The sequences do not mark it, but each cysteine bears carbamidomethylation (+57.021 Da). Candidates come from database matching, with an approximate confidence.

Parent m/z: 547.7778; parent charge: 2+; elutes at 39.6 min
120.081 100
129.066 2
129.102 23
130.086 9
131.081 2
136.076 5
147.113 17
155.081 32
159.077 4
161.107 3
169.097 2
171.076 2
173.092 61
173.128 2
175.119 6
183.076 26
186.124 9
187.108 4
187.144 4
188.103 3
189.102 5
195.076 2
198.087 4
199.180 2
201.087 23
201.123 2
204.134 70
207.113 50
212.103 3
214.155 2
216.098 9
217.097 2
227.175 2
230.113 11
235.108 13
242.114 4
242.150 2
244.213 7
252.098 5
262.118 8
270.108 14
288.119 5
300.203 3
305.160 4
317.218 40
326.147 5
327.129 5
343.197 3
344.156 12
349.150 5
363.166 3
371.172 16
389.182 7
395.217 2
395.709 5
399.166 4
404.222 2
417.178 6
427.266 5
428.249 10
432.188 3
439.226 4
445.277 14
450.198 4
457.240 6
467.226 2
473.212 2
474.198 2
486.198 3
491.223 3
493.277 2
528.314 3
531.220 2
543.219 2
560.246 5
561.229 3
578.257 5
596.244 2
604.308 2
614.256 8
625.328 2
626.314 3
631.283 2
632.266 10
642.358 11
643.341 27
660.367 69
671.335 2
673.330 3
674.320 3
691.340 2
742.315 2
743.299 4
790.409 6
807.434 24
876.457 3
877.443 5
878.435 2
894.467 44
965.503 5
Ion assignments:
147.113	y1+ +K
204.134	y2+ +G
317.218	y3+ +I
445.277	y4+ +Q
660.367	y6+ +NT
807.434	y7+ +F
404.222	y7++
894.467	y8+ +S
965.503	y9+ +A
201.087	b2+ +EA
288.119	b3+ +S
129.102	y1-H2O+
130.086	y1-NH3+
186.124	y2-H2O+
187.108	y2-NH3+
427.266	y4-H2O+
428.249	y4-NH3+
528.314	y5-H2O+
642.358	y6-H2O+
643.341	y6-NH3+
790.409	y7-NH3+
395.217	y7-H2O++
395.709	y7-NH3++
876.457	y8-H2O+
877.443	y8-NH3+
439.226	y8-NH3++
183.076	b2-H2O+
270.108	b3-H2O+
417.178	b4-H2O+
531.220	b5-H2O+
632.266	b6-H2O+
173.092	a2+
131.081	int. AS-CO
159.077	int. AS
188.103	int. NT-CO
198.087	int. NT-H2O
207.113	int. SF-CO
212.103	int. TQ-H2O
214.155	int. QI-CO
216.098	int. NT
217.097	int. SF-H2O
230.113	int. TQ
235.108	int. SF
242.150	int. QI
262.118	int. FN
326.147	int. NTQ-H2O
343.197	int. TQI
344.156	int. NTQ
349.150	int. SFN
363.166	int. FNT
450.198	int. SFNT
457.240	int. NTQI
491.223	int. FNTQ
120.081	Imm-F
Sequence: EASFNTQIGK 99%
Modifications: none | Elemental formula: C47H75N13O17 | Precursor mass error: +0.6 ppm | Matched intensity: 81% | Backbone bonds with an ion: 8 of 9 | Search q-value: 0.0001 | Taxon: Entamoeba histolytica | Order not shown by the fragments: N5-T6

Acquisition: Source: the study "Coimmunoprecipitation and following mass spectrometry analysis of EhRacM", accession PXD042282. Source organism: Entamoeba histolytica HM-1:IMSS. Sample conditions: strain: HM-1:IMSS; material: trophozoites; genotype: HA-EhRacM overexpression; treatment: DSP crosslinking; medium: BIS medium; extract: anti-HA co-immunoprecipitation eluate. The protease used was trypsin. Instrument for these spectra: Orbitrap Fusion Lumos.